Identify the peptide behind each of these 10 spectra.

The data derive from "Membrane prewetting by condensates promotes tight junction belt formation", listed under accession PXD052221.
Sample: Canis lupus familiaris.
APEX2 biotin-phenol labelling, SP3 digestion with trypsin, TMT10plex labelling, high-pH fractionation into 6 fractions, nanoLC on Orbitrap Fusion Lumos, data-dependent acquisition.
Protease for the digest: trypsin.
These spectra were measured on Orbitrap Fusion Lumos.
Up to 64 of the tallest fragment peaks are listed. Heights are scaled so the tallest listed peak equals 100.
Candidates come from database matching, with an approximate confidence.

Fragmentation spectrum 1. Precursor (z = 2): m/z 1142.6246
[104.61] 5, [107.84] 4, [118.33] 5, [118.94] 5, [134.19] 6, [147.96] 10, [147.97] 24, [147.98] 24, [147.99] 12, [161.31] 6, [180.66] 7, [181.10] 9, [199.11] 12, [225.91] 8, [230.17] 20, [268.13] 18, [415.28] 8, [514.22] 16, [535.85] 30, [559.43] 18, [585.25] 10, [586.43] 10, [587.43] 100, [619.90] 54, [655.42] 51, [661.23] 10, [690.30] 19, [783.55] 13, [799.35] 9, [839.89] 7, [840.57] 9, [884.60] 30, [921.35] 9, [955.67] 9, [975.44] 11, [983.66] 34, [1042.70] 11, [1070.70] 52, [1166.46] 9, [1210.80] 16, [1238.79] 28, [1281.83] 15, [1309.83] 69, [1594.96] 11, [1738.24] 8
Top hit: (tmt)-K(tmt)PVTVSPAAPTSPTEGEAS [strong]
Mods: a TMT 6/10/11-plex tag on the N-terminus and a TMT 6/10/11-plex tag on K1 | Matched intensity: 65% | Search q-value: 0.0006
Peak annotations: PT-H2O internal (181.10), PT internal (199.11), intact tag (230.17), PTEGE internal (514.22), a1 (559.43), PTEGEA internal (585.25), b1 (587.43), b9++ (655.42), y7 (690.30), b3 (783.55), b4 (884.60), a5 (955.67), y10 (975.44), b5 (983.66), a6 (1042.70), b6 (1070.70), a8 (1210.80), b8 (1238.79), a9 (1281.83), b9 (1309.83), b12 (1594.96)

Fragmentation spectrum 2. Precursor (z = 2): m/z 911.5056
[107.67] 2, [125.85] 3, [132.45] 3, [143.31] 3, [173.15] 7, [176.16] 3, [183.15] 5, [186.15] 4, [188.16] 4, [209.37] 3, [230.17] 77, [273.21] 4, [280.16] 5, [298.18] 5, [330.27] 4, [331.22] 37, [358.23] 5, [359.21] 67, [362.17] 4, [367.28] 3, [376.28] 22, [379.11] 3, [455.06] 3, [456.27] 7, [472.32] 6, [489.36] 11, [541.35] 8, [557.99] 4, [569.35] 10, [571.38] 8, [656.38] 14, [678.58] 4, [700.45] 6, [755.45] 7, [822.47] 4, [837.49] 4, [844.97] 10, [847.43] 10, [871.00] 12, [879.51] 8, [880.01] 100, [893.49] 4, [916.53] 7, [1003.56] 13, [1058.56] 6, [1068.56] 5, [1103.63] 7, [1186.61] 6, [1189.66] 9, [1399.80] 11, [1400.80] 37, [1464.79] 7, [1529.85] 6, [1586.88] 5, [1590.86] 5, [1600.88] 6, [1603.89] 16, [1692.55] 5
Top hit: (tmt)-EPISVSSEQM(ox)LK(tmt) [very strong]
Mods: a TMT 6/10/11-plex tag on the N-terminus, oxidation on M10 and a TMT 6/10/11-plex tag on K12 | Matched intensity: 51% | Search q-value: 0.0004
Peak annotations: intact tag (230.17), PIS-H2O internal (280.16), PIS internal (298.18), a1 (331.22), b1 (359.21), y1 (376.28), b2 (456.27), y2 (489.36), a3 (541.35), b3 (569.35), b4 (656.38), y4-CH4SO (700.45), b5 (755.45), precursor-CH4SO++ (879.51), y5 (893.49), y6-CH4SO (916.53), y7-CH4SO (1003.56), b8 (1058.56), b9 (1186.61), y9-CH4SO (1189.66), y11-CH4SO (1399.80)

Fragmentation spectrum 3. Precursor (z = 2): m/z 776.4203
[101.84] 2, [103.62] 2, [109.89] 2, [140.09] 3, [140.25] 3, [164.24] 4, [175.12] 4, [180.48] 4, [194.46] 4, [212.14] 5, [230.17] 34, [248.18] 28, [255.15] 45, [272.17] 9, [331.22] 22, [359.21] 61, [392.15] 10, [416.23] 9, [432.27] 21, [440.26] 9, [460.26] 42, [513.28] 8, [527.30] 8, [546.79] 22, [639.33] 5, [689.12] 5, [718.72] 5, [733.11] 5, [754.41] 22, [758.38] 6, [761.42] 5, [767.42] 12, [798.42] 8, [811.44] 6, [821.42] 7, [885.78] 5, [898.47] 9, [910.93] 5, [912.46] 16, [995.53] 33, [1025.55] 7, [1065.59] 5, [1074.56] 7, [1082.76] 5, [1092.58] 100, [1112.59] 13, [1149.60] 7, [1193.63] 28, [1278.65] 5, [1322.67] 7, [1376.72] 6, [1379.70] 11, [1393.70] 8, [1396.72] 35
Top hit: (tmt)-ETPPSGNLSPAPR [very strong]
Mods: a TMT 6/10/11-plex tag on the N-terminus | Matched intensity: 68% | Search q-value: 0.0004
Peak annotations: y1 (175.12), intact tag (230.17), y2-NH3 (255.15), y2 (272.17), a1 (331.22), b1 (359.21), a2 (432.27), y4 (440.26), b2 (460.26), y5 (527.30), y11++ (546.79), precursor-H2O++ (767.42), b6 (798.42), y8 (811.44), y9 (898.47), b7 (912.46), y10 (995.53), b8 (1025.55), y11-H2O (1074.56), y11 (1092.58), b9 (1112.59), y12 (1193.63)

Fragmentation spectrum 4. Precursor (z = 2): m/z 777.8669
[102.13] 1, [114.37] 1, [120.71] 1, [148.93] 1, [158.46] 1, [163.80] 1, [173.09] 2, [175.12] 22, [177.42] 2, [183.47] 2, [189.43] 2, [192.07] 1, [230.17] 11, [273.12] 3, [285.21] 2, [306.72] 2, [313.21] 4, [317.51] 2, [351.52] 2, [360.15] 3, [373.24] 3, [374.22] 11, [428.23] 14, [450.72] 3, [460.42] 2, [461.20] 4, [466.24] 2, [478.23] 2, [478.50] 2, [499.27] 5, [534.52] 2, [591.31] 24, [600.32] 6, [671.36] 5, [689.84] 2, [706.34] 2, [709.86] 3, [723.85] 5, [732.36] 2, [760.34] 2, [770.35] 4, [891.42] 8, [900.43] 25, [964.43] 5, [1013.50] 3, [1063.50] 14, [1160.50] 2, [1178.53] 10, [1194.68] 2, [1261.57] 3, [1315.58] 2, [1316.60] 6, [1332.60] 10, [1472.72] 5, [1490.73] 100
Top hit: (tmt)-M(ox)DATANDITSDR [very strong]
Mods: a TMT 6/10/11-plex tag on the N-terminus and oxidation on M1 | Matched intensity: 44% | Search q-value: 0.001
Peak annotations: y1 (175.12), intact tag (230.17), y2-NH3 (273.12), y3-NH3 (360.15), b2-CH4SO (428.23), y4-NH3 (461.20), y4 (478.23), b3-CH4SO (499.27), y5 (591.31), b4-CH4SO (600.32), b5-CH4SO (671.36), y6 (706.34), y8 (891.42), b7-CH4SO (900.43), b7 (964.43), y10 (1063.50), y11 (1178.53)

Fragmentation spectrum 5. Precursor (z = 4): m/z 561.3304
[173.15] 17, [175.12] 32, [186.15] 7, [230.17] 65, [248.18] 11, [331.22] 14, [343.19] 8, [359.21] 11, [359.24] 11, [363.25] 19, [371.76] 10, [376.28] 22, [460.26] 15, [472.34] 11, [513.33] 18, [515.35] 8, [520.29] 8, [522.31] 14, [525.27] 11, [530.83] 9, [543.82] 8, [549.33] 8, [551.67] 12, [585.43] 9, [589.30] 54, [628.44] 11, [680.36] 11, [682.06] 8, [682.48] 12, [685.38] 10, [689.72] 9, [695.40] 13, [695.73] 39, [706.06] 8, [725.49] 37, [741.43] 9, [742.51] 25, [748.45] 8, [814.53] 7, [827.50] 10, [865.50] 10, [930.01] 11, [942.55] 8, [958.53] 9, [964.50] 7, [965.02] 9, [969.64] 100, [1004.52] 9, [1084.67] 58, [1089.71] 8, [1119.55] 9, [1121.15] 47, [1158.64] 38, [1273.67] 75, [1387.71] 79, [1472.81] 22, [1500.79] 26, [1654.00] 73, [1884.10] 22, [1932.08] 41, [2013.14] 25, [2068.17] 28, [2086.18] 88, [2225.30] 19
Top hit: (tmt)-ETEPK(tmt)DDNLPIK(tmt)R [very strong]
Mods: a TMT 6/10/11-plex tag on the N-terminus, a TMT 6/10/11-plex tag on K5 and a TMT 6/10/11-plex tag on K12 | Matched intensity: 59% | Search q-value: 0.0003
Peak annotations: y1 (175.12), intact tag (230.17), a1 (331.22), b1 (359.21), y4-NH3++ (363.25), y4++ (371.76), b2 (460.26), y2-NH3 (515.35), b5++ (522.31), b3 (589.30), y3-NH3 (628.44), PK(tmt)DD internal (685.38), y4-NH3 (725.49), y4 (742.51), y10++ (827.50), y12++ (942.55), y6 (969.64), y7 (1084.67), b6 (1158.64), b7 (1273.67), b8 (1387.71), a9 (1472.81), b9 (1500.79), y10 (1654.00), y12 (1884.10), b12 (2068.17)

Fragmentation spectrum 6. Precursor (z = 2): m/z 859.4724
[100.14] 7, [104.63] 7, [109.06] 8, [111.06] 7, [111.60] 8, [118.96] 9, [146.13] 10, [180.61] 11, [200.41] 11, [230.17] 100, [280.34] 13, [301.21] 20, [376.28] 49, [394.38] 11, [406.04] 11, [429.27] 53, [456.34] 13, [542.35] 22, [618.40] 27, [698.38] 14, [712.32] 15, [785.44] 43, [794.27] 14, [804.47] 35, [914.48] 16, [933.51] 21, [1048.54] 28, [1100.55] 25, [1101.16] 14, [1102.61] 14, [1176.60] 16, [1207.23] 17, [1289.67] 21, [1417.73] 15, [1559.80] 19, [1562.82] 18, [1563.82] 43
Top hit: (tmt)-AQLQDEGELEK(tmt) [very strong]
Mods: a TMT 6/10/11-plex tag on the N-terminus and a TMT 6/10/11-plex tag on K11 | Matched intensity: 63% | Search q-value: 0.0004
Peak annotations: intact tag (230.17), b1 (301.21), y1 (376.28), b2 (429.27), b3 (542.35), y3 (618.40), b5 (785.44), y5 (804.47), b6 (914.48), y6 (933.51), y7 (1048.54), b8 (1100.55), y8 (1176.60), y9 (1289.67), y10 (1417.73)

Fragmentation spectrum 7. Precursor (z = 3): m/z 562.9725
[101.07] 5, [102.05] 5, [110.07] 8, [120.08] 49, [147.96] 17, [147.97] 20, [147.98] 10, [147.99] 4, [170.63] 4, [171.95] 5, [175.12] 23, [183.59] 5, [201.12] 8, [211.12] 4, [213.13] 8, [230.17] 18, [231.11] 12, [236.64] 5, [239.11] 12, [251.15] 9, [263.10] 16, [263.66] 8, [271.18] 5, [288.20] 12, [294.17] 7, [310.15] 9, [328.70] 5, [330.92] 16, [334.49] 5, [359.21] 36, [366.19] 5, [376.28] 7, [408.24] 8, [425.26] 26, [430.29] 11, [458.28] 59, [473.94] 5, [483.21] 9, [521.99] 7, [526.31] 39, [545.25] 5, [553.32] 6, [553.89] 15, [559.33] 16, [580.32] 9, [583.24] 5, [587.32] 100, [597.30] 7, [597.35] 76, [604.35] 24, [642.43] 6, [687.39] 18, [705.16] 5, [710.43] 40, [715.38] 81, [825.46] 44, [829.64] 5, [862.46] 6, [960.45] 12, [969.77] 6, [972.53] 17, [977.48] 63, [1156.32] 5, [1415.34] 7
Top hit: (tmt)-EVEQFDIATHLR [very strong]
Mods: a TMT 6/10/11-plex tag on the N-terminus | Matched intensity: 77% | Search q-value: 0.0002
Peak annotations: Q immonium (101.07), E immonium (102.05), H immonium (110.07), F immonium (120.08), y1 (175.12), TH-CO internal (211.12), y3++ (213.13), intact tag (230.17), TH internal (239.11), HL internal (251.15), FD internal (263.10), y4++ (263.66), y2-NH3 (271.18), y2 (288.20), ATH internal (310.15), b1 (359.21), y3-NH3 (408.24), y3 (425.26), a2 (430.29), b2 (458.28), y4 (526.31), a3 (559.33), y5-NH3 (580.32), b3 (587.32), y5 (597.35), a4 (687.39), y6 (710.43), b4 (715.38), y7 (825.46), b5 (862.46), b6-NH3 (960.45), y8 (972.53), b6 (977.48)

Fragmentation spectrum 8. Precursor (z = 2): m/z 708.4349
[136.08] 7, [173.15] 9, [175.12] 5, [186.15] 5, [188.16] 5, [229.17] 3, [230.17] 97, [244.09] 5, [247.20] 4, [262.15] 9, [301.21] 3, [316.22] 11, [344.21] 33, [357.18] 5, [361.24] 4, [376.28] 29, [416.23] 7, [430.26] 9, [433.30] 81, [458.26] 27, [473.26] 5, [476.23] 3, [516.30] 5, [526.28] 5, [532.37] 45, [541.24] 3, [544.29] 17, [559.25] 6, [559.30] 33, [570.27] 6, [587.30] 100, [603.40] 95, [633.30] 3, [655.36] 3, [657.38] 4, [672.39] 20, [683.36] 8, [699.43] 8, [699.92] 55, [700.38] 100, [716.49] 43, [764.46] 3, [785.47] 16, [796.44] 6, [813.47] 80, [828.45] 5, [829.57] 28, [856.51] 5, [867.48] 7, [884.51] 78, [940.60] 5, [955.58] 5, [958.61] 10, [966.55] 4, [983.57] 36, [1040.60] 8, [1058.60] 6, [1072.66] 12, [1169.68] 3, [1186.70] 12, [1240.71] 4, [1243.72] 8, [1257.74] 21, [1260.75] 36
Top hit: (tmt)-NNELIAVGK(tmt) [very strong]
Mods: a TMT 6/10/11-plex tag on the N-terminus and a TMT 6/10/11-plex tag on K9 | Matched intensity: 84% | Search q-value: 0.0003
Peak annotations: intact tag (230.17), NE internal (244.09), a1 (316.22), b1 (344.21), NEL internal (357.18), y1 (376.28), a2 (430.26), y2 (433.30), b2 (458.26), y3 (532.37), a3 (559.30), b3-NH3 (570.27), b3 (587.30), y4 (603.40), a4 (672.39), b4-NH3 (683.36), precursor-H2O++ (699.43), precursor-NH3++ (699.92), b4 (700.38), y5 (716.49), a5 (785.47), b5-NH3 (796.44), b5 (813.47), y6 (829.57), a6 (856.51), b6-NH3 (867.48), b6 (884.51), y7-H2O (940.60), a7 (955.58), y7 (958.61), b7-NH3 (966.55), b7 (983.57), b8 (1040.60), y8 (1072.66)

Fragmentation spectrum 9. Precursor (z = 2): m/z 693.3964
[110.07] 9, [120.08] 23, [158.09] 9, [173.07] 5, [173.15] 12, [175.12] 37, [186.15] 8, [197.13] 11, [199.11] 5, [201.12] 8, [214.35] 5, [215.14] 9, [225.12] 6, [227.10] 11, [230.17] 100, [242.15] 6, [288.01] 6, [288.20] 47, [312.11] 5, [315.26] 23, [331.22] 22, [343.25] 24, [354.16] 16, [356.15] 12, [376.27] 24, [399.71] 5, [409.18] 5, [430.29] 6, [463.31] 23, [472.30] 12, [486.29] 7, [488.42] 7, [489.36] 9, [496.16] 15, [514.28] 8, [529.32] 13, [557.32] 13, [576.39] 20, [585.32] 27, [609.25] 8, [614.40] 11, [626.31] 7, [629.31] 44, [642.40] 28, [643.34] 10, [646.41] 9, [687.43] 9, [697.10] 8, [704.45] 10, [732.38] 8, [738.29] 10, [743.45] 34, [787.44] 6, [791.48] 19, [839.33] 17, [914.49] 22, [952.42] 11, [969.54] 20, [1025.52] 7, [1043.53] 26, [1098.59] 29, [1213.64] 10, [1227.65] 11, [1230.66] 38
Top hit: (tmt)-IEGLTPEEIR [very strong]
Mods: a TMT 6/10/11-plex tag on the N-terminus | Matched intensity: 46% | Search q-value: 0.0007
Peak annotations: y1-NH3 (158.09), y1 (175.12), intact tag (230.17), y2 (288.20), a1 (315.26), b1 (343.25), PEE internal (356.15), b2 (472.30), b3 (529.32), a4 (614.40), y5-NH3 (626.31), b4 (642.40), y5 (643.34), b5 (743.45), y8 (914.49), b7 (969.54), y9-H2O (1025.52), y9 (1043.53), b8 (1098.59)

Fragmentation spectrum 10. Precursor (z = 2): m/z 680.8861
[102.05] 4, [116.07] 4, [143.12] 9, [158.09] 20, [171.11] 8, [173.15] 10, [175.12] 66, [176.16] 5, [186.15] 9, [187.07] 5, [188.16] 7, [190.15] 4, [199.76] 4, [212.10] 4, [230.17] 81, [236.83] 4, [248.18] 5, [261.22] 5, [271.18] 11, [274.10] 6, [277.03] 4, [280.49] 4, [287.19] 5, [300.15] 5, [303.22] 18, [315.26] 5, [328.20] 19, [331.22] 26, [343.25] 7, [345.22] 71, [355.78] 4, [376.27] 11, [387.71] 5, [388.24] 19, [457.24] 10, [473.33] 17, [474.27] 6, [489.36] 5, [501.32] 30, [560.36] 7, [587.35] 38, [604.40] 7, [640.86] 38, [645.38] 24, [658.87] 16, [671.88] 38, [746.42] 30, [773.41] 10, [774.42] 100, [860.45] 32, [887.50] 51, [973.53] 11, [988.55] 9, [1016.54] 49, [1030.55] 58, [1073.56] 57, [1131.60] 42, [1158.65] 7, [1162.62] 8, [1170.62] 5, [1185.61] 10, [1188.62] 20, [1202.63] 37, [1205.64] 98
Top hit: (tmt)-TGLSGELEGLR [very strong]
Mods: a TMT 6/10/11-plex tag on the N-terminus | Matched intensity: 70% | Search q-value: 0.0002
Peak annotations: E immonium (102.05), GL-CO internal (143.12), y1-NH3 (158.09), GL internal (171.11), y1 (175.12), GE internal (187.07), intact tag (230.17), y2-NH3 (271.18), SGE internal (274.10), GEL internal (300.15), a1 (303.22), y3-NH3 (328.20), b1 (331.22), y3 (345.22), b2 (388.24), y4-NH3 (457.24), a3 (473.33), y4 (474.27), b3 (501.32), y5 (587.35), b5 (645.38), precursor-H2O++ (671.88), a6 (746.42), y7 (773.41), b6 (774.42), y8 (860.45), b7 (887.50), y9 (973.53), a8 (988.55), b8 (1016.54), y10 (1030.55), b9 (1073.56)